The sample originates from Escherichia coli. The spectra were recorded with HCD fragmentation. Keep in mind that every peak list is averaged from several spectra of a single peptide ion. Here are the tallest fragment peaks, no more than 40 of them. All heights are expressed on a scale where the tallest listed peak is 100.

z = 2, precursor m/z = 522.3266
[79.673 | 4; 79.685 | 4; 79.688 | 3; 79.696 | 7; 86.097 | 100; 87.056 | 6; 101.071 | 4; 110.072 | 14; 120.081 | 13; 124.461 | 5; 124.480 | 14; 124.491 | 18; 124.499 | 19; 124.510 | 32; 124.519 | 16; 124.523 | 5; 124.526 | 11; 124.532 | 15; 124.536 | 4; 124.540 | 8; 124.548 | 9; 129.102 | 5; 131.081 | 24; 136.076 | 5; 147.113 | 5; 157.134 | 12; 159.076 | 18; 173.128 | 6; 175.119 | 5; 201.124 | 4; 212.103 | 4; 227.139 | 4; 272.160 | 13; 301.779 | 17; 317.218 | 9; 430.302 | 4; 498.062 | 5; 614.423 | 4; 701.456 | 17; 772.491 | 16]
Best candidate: SALASALLGLK (confidence 0.99)
Chemical formula: C47H86N12O14; Theoretical neutral mass: 1042.6386 Da; Bonds covered: 7 of 10; Protein: Tryptophan synthase beta chain (trpB, P0A879); Organism: Escherichia coli; Residues the ladder does not order: S1-A2, A6-L7, G9-L10
Assigned peaks: 86.097: immonium L/I; 129.102: y1-H2O; 131.081: a2; 147.113: y1; 159.076: b2; 272.160: b3; 317.218: y3; 430.302: y4; 614.423: y6; 701.456: y7; 772.491: y8